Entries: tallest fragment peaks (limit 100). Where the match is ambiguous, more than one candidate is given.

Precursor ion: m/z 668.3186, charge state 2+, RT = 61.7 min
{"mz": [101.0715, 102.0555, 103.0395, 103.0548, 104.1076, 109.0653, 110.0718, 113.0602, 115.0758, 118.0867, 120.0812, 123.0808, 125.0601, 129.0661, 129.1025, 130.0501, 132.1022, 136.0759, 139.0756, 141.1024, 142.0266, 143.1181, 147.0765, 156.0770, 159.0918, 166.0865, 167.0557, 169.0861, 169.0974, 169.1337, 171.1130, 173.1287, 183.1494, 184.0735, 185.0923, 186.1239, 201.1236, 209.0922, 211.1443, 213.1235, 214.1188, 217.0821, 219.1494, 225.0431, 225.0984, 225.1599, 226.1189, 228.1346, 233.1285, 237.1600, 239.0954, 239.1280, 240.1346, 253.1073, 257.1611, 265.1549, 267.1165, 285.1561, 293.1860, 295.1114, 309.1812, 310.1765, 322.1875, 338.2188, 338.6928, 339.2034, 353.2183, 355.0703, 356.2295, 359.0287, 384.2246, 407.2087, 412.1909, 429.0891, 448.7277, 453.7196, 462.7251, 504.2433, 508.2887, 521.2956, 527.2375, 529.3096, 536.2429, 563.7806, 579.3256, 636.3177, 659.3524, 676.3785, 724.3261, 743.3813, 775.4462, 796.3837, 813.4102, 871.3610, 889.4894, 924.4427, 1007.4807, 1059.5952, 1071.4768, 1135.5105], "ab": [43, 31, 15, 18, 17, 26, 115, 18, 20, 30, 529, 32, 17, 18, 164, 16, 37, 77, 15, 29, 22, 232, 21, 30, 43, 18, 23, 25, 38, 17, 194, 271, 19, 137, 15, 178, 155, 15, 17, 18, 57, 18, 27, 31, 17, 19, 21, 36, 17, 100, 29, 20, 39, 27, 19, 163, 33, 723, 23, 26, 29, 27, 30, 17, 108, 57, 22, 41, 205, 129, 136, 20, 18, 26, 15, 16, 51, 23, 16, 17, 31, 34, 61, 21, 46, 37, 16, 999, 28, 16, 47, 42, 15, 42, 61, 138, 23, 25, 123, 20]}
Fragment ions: 101.07 is immonium Q; 102.06 is immonium E; 110.07 is immonium H; 118.09 is y1; 120.08 is immonium F; 173.13 is a2; 201.12 is b2; 265.15 is y2; 412.19 is y3; 453.72 is b8-H2O++; 462.73 is b8++; 527.24 is b9-H2O++; 536.24 is b9++; 636.32 is precursor-CH4SO++; 796.38 is b7; 924.44 is b8; 1007.48 is b9-CH4SO; 1071.48 is b9; 1135.51 is y9
Best hit: SILSHEEQM[+15.9949]FV 99%
PTMs: oxidation on M9
Theoretical neutral mass: 1334.6177 Da
Share of listed intensity explained: 27%
Measured neutral mass: 1334.623 Da

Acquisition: The sample comes from Mus musculus. Recorded for this sample: material: brain; strain: C57BL/KS; genotype: Lepr db/+; health: lean control; time: age 15 weeks. The samples were not digested with a protease. The fragmentation method was HCD.